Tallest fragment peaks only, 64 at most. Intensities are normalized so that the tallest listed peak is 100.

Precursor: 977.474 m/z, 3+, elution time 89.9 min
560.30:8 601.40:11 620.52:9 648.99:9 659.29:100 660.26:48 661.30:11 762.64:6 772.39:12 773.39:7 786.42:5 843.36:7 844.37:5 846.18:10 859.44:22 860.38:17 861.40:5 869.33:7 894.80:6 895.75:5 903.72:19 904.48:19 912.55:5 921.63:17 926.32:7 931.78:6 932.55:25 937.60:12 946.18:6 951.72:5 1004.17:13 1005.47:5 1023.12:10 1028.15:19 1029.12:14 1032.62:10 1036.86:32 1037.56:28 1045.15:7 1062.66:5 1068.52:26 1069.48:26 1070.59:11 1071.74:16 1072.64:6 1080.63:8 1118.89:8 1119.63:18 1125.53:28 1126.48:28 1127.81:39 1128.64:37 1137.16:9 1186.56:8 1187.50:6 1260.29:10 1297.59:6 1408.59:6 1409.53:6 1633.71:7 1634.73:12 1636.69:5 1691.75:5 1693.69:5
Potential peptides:
1. [TMT6plex]-GDTGP[Oxidation]P[Oxidation]GPQGPP[Oxidation]GP[Oxidation]QGPNGLSIP[Oxidation]GEQGR (20%)
2. [TMT6plex]-GDTGP[Oxidation]P[Oxidation]GPQGP[Oxidation]P[Oxidation]GPQGPNGLSIP[Oxidation]GEQGR (15%)
Ions assigned under the best match:
560.30 8 b4
601.40 11 none
620.52 9 none
648.99 9 none
659.29 100 y6
660.26 48 y6 M+1
661.30 11 none
762.64 6 none
772.39 12 y7
773.39 7 y7 M+1
786.42 5 b6
843.36 7 b7
844.37 5 none
846.18 10 b16^2 or y17-18^2
859.44 22 y8
860.38 17 none
861.40 5 none
869.33 7 none
894.80 6 none
895.75 5 none
903.72 19 y18^2
904.48 19 none
912.55 5 a8
921.63 17 none
926.32 7 none
931.78 6 none
932.55 25 none
937.60 12 none
946.18 6 none
951.72 5 none
1004.17 13 none
1005.47 5 none
1023.12 10 none
1028.15 19 none
1029.12 14 none
1032.62 10 none
1036.86 32 b20^2
1037.56 28 none
1045.15 7 none
1062.66 5 none
1068.52 26 b9
1069.48 26 none
1070.59 11 none
1071.74 16 none
1072.64 6 none
1080.63 8 none
1118.89 8 none
1119.63 18 none
1125.53 28 b10
1126.48 28 none
1127.81 39 b22-18^2
1128.64 37 none
1137.16 9 none
1186.56 8 y24^2
1187.50 6 none
1260.29 10 none
1297.59 6 y13
1408.59 6 none
1409.53 6 none
1633.71 7 b15
1634.73 12 none
1636.69 5 none
1691.75 5 y17-17
1693.69 5 none

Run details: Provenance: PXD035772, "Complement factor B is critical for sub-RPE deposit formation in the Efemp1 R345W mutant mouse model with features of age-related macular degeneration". Sample origin: Mus musculus. Proteolytic enzyme: trypsin. Fragment spectra were generated by CID and measured on Orbitrap Fusion Lumos. Fragments were measured at unit resolution, so match them within 0.5 m/z.